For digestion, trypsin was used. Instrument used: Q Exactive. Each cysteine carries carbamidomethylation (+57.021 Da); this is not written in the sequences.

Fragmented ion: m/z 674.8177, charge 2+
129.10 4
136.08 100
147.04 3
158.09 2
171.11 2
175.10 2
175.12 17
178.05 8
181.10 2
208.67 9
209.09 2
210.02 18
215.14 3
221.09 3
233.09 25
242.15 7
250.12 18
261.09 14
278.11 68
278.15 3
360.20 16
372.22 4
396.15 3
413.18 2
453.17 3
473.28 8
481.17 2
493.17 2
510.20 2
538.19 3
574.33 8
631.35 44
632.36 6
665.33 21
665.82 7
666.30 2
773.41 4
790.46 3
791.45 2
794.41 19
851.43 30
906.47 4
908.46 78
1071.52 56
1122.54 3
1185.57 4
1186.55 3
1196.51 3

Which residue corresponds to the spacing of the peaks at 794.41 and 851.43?
A difference of 57.02 is observed; it matches glycine (G), residue mass 57.02.

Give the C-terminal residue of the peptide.
Residue: arginine (R).

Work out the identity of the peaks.
136.08	imm Y
158.09	y1-NH3
171.11	internal IG
175.12	y1
215.14	internal TI
221.09	internal YG
250.12	a2
261.09	b2-NH3
278.11	b2
360.20	y3
413.18	a3
473.28	y4
481.17	b4-NH3
538.19	b5-NH3
574.33	y5
631.35	y6
666.30	precursor-NH3^2
794.41	y7
851.43	y8
908.46	y9
1071.52	y10

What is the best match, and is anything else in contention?
YNYGGYGTIGQR
Confidence: 0.99

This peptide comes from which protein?
Tat pathway signal protein (RAM_00955, A0A9R0NQE2), residues 122 to 133.

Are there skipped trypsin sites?
Missed sites: 0.

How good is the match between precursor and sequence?
The calculated value is m/z 674.8177, and the resulting error is +0.1 ppm.